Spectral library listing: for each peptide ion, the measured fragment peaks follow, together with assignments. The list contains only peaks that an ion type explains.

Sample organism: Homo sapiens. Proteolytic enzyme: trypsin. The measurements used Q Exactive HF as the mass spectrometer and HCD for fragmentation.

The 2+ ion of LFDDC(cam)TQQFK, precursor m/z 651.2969
101.072 : 7 <imm(Q)>
120.081 : 100 <imm(F)>
129.103 : 44 <y1-H2O>
130.086 : 7 <y1-NH3>
147.113 : 15 <y1>
233.165 : 38 <a2>
261.159 : 8 <b2>
294.182 : 7 <y2>
926.410 : 8 <y7>
1041.429 : 35 <y8>
1188.500 : 16 <y9>
Match confidence: 99%

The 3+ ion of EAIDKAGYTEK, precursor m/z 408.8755
102.055 : 26 <a1>
129.103 : 100 <y1-H2O>
130.087 : 42 <y1-NH3>
136.076 : 40 <imm(Y)>
147.113 : 63 <y1>
398.715 : 17 <y7²⁺>
456.228 : 24 <y8²⁺>
597.286 : 22 <y5>
668.323 : 47 <y6>
685.353 : 25 <b7>
Match confidence: 99%

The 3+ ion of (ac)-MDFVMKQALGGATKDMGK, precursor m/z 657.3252
101.072 : 36 <imm(Q)>
104.053 : 26 <imm(M)>
120.081 : 100 <imm(F)>
129.103 : 49 <y1-H2O>
146.064 : 49 <a1>
147.113 : 16 <y1>
157.134 : 22 <int AL-CO>
174.059 : 49 <b1>
185.129 : 21 <int AL>
289.085 : 25 <b2>
313.187 : 32 <int QAL>
335.175 : 23 <y3>
432.717 : 21 <y9²⁺>
436.153 : 37 <b3>
535.220 : 25 <b4>
679.343 : 16 <y6>
718.381 : 27 <y14²⁺>
767.905 : 24 <y15²⁺>
864.428 : 86 <y9>
898.964 : 18 <y17²⁺>
922.416 : 16 <b7>
977.513 : 22 <y10>
993.453 : 27 <b8>
1048.558 : 19 <y11>
Match confidence: 99%